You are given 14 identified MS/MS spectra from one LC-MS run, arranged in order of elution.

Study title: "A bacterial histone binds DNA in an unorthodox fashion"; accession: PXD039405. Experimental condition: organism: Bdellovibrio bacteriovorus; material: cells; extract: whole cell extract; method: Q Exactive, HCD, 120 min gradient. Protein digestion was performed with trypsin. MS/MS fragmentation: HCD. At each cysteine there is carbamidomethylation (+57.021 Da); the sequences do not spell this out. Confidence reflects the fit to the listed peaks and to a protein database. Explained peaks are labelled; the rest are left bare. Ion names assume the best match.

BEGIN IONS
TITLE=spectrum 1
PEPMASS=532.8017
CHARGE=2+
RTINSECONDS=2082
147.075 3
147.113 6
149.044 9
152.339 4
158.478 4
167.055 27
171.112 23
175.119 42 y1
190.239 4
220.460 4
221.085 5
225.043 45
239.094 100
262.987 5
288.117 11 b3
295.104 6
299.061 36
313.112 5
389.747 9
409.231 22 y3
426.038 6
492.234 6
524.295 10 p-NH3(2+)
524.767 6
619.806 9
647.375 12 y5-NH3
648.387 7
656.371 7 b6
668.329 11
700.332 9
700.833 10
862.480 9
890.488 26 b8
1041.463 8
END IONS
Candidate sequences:
* TGELVRPHR | 85%
* something else | 15%
Explained intensity: 26%
Bond coverage: 3 of 8
Protein match: Large ribosomal subunit protein bL32 (rpmF, Q6MLJ4)
Measured neutral mass: 1063.589 Da

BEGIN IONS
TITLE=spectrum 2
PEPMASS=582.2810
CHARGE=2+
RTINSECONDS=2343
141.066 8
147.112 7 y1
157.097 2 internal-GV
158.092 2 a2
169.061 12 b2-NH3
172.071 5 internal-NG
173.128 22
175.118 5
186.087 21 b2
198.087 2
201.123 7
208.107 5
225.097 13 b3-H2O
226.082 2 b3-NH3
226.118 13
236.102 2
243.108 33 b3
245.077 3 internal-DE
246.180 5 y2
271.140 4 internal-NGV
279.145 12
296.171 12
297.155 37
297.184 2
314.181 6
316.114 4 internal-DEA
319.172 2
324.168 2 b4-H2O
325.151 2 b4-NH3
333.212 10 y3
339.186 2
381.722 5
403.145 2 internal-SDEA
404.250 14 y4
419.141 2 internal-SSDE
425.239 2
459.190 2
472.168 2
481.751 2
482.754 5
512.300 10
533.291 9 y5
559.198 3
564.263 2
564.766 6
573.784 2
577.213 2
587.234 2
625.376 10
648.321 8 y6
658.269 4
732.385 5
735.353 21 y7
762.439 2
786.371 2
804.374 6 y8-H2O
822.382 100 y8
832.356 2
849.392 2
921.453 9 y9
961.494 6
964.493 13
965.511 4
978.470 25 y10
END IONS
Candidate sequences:
* ANGVSSDEASVK | 99%
Explained intensity: 58%
Bond coverage: 10 of 11
Protein match: Chalcone isomerase domain-containing protein (B9G79_10220, A0A1Z3N904)
Measured neutral mass: 1162.547 Da

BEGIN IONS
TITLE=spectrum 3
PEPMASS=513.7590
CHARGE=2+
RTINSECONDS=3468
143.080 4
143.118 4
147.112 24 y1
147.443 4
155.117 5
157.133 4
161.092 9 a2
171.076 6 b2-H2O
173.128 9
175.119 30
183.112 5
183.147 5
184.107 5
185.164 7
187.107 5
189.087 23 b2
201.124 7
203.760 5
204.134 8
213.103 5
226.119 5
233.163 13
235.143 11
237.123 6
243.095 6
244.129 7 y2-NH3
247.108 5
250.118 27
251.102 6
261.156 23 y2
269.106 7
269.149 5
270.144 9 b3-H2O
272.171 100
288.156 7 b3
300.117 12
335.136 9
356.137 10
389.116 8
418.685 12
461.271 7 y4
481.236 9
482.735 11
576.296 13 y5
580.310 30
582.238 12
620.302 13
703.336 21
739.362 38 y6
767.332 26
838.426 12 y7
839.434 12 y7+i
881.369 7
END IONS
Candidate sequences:
* STVYDSINK | 99%
Explained intensity: 28%
Bond coverage: 6 of 8
Protein match: Serine protein kinase (B9G79_17180, A0A1Z3NCL3)
Measured neutral mass: 1025.503 Da

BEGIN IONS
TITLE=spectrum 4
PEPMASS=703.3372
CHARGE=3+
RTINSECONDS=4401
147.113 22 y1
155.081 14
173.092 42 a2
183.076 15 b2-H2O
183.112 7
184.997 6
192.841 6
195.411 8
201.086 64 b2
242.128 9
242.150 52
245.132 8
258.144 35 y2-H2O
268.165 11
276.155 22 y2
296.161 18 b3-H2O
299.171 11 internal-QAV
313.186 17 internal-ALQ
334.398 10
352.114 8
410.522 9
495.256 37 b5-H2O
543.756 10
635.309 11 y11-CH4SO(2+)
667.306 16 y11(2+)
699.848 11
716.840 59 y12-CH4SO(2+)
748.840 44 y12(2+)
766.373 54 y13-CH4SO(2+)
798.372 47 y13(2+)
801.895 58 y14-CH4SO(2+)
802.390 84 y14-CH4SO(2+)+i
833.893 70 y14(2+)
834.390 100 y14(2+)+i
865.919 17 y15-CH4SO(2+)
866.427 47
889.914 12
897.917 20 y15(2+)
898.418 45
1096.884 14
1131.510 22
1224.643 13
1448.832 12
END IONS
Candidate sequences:
* EALQAVYARPNDDEM(+15.99)IEK | 90%
Explained intensity: 72%
Bond coverage: 8 of 17
Protein match: Uncharacterized protein (B9G79_14555, A0A1Z3NB43)
Measured neutral mass: 2106.990 Da

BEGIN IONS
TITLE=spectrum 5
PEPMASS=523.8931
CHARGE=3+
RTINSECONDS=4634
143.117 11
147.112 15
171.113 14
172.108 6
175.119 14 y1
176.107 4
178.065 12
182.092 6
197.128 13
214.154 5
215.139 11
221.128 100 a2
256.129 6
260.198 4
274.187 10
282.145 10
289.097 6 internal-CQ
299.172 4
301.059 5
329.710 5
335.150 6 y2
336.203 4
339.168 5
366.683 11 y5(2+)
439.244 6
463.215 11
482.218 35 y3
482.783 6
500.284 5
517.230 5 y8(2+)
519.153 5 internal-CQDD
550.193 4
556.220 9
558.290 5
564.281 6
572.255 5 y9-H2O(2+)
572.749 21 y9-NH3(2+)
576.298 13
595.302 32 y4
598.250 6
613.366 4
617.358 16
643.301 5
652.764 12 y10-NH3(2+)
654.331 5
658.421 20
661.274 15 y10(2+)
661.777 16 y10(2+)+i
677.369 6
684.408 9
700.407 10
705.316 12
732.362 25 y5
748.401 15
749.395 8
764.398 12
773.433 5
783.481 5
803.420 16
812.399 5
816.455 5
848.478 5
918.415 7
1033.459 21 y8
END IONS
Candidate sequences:
* TFCQDDAHIFCR | 99%
Explained intensity: 46%
Bond coverage: 7 of 11
Protein match: Threonine--tRNA ligase (thrS, Q6MML0)
Measured neutral mass: 1568.657 Da

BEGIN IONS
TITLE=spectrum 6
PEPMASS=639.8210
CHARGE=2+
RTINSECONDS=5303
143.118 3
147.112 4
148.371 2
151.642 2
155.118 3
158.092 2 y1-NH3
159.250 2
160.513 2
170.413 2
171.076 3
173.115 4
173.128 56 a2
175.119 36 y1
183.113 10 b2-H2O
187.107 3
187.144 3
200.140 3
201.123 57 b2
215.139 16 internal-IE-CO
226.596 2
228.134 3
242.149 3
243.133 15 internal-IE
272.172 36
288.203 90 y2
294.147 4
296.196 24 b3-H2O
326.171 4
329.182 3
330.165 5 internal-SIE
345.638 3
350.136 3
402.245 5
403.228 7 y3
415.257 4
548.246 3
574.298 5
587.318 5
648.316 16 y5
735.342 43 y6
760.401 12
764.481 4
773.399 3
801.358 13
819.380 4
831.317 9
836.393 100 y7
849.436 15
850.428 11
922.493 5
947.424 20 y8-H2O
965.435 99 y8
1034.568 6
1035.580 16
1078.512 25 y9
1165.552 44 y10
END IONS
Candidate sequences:
* ISIETSNMDIR | 99%
Explained intensity: 76%
Bond coverage: 9 of 10
Measured neutral mass: 1277.627 Da

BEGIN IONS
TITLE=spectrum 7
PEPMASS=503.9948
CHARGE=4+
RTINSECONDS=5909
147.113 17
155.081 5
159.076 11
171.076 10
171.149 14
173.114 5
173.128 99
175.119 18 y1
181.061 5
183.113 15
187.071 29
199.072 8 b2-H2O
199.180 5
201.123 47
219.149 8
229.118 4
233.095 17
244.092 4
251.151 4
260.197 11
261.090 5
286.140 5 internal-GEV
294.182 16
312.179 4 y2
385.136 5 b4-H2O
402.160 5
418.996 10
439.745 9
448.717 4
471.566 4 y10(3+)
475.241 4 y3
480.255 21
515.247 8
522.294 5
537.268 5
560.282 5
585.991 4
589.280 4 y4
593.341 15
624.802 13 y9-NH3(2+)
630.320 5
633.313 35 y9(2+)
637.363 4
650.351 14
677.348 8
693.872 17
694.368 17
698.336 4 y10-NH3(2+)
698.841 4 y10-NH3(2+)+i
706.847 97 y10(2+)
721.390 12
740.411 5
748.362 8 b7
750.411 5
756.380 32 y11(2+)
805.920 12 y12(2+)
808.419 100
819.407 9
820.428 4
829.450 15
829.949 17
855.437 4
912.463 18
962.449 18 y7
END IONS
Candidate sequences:
* ESGEVVFFRPEFNYHR | 99%
Explained intensity: 29%
Bond coverage: 9 of 15
Protein match: branched-chain-amino-acid transaminase (ilvE, Q6MNU9)
Measured neutral mass: 2011.950 Da

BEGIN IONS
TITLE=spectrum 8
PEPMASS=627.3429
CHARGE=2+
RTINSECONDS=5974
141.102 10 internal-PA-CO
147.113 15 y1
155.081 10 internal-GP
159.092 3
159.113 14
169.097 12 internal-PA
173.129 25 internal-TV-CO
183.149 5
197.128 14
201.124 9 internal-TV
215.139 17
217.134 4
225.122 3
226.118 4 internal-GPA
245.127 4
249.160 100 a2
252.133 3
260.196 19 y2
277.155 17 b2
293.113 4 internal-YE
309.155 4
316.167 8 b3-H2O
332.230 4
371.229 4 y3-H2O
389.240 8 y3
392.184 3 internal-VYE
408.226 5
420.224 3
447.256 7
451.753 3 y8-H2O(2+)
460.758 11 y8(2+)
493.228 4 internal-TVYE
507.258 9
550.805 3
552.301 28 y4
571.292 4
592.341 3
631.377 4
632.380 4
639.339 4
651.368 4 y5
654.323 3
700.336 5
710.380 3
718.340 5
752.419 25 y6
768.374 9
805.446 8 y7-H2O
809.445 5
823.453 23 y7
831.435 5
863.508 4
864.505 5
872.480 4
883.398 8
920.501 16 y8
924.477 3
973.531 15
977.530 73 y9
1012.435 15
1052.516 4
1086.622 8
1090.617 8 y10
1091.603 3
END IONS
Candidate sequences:
* YLGPATVYEIK | 99%
Explained intensity: 67%
Bond coverage: 10 of 10
Protein match: Uncharacterized protein (B9G79_13645, A0A1Z3NAR3)
Measured neutral mass: 1252.671 Da

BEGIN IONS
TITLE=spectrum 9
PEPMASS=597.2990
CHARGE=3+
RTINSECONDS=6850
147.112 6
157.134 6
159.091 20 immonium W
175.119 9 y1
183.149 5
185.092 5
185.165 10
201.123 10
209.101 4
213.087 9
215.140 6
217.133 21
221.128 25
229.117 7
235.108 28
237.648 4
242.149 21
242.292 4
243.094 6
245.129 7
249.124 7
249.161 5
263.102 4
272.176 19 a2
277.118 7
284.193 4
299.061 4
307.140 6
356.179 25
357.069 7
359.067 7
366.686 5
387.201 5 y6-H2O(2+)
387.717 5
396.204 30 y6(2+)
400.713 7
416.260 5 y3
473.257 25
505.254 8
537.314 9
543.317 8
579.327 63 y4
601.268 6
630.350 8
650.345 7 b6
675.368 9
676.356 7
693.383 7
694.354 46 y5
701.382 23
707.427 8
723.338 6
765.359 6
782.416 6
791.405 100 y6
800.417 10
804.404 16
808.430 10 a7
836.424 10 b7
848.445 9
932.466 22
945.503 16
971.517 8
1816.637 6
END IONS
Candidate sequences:
* WIVHGGWYPDYQLR | 99%
Explained intensity: 39%
Bond coverage: 7 of 13
Protein match: Putative glycosyl transferase (Bd1739, Q6MM99)
Measured neutral mass: 1788.875 Da

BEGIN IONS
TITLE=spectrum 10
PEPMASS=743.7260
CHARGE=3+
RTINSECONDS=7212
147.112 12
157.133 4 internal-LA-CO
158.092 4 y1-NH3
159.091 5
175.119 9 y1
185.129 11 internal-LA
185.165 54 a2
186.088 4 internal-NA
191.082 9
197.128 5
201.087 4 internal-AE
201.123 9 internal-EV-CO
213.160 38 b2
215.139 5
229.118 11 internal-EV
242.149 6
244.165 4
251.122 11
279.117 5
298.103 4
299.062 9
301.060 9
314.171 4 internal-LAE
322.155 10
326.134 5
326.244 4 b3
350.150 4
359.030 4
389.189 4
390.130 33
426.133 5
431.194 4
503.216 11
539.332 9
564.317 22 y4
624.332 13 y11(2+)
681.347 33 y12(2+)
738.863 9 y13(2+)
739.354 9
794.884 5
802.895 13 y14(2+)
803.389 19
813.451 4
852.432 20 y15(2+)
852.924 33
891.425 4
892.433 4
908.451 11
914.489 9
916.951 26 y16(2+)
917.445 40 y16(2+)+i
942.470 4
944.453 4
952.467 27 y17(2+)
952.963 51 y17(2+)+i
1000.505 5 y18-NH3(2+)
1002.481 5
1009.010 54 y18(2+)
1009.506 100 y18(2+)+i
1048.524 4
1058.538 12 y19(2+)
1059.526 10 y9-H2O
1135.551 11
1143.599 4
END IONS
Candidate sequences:
* IVLAEVQDNGIGRNADELFR | 99%
Explained intensity: 66%
Bond coverage: 11 of 19
Measured neutral mass: 2228.156 Da

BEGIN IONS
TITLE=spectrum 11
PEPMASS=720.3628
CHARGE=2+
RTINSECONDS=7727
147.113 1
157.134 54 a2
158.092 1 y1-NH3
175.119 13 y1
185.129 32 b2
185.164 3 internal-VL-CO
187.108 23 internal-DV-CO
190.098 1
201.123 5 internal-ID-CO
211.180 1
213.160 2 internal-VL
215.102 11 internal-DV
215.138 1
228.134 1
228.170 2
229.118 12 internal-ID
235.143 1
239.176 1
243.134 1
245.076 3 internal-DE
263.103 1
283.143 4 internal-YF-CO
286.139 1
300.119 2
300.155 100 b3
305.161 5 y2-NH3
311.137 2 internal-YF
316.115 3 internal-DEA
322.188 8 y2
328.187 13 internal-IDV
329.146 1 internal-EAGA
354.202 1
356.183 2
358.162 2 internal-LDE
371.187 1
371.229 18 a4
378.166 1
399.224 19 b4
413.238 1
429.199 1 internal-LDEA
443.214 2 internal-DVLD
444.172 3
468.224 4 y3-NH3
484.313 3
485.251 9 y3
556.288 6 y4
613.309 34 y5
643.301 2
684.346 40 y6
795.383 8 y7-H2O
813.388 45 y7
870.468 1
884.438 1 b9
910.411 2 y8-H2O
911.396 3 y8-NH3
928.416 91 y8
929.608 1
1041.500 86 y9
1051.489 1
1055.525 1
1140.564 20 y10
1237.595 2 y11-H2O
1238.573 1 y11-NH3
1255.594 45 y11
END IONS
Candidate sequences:
* AIDVLDEAGAYFR | 99%
Explained intensity: 96%
Bond coverage: 11 of 12
Protein match: ATP-dependent Clp protease ATP-binding subunit ClpA (B9G79_12340, A0A1Z3N9Z1)
Measured neutral mass: 1438.711 Da

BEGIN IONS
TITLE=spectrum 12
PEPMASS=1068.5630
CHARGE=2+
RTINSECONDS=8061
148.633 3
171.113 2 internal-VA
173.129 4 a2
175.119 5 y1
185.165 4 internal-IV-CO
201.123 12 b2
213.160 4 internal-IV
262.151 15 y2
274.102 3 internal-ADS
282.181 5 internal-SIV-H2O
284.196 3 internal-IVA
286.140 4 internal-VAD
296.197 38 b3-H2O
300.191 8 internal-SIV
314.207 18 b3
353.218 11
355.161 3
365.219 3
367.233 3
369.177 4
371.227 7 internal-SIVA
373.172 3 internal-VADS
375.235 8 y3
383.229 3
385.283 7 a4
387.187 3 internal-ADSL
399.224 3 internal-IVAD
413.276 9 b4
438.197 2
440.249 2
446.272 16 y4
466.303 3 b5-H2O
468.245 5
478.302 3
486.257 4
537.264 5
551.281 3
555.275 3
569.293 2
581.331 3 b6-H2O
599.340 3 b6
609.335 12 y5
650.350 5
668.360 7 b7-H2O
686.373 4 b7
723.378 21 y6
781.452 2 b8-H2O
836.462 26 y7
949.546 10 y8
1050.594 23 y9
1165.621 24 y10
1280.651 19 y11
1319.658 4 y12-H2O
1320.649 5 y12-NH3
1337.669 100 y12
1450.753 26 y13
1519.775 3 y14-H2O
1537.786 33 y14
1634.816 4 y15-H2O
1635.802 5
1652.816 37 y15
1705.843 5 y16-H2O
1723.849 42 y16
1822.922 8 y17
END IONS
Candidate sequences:
* LSIVADSLGDDTILNYAISR | 99%
Explained intensity: 90%
Bond coverage: 18 of 19
Protein match: Tetratricopeptide repeat protein (Bd0831, Q6MPL8)
Measured neutral mass: 2135.111 Da

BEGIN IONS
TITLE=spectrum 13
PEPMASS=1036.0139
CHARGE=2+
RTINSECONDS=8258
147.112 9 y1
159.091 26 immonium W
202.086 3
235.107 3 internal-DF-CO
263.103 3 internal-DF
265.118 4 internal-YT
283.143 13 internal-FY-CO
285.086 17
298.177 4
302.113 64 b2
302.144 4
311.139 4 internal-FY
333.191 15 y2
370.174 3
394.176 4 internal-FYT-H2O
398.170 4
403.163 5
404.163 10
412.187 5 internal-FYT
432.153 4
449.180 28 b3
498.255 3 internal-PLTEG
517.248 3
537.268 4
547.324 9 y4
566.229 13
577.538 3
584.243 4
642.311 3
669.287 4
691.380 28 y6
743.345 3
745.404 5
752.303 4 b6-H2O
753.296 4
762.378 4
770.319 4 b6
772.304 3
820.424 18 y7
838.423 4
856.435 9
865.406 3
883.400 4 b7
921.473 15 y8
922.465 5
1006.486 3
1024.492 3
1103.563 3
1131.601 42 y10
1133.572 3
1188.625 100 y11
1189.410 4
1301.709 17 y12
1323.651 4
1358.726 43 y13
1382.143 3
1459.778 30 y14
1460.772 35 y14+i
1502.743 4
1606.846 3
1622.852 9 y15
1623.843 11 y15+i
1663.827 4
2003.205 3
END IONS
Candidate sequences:
* WDFYTGIGPLTEGSTLWK | 99%
Explained intensity: 76%
Bond coverage: 13 of 17
Protein match: Outer membrane protein beta-barrel domain-containing protein (B9G79_06615, A0A1Z3N700)
Measured neutral mass: 2070.013 Da

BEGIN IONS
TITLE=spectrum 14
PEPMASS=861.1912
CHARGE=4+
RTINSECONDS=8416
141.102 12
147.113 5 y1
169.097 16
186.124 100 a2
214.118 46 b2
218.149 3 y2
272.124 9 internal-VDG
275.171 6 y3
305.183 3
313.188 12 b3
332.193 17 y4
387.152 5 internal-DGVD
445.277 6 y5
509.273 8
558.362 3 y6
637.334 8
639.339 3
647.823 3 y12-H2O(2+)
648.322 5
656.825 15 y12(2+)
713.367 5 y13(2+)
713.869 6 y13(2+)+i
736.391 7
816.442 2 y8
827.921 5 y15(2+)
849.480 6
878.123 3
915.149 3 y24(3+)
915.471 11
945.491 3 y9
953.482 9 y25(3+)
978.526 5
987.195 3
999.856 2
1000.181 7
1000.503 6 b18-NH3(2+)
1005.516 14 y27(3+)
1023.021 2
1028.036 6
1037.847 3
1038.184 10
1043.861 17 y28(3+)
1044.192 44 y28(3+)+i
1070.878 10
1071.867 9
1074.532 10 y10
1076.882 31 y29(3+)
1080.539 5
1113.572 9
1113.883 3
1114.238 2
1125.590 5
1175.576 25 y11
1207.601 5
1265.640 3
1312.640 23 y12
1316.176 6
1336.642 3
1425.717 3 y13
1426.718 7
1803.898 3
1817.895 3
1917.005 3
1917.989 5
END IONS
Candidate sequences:
* NVVDGVDITTIRDIFETQIHTEEEELLGGAK | 99%
Explained intensity: 69%
Bond coverage: 18 of 30
Protein match: Motility protein A (motA, Q6URI1)
Measured neutral mass: 3440.736 Da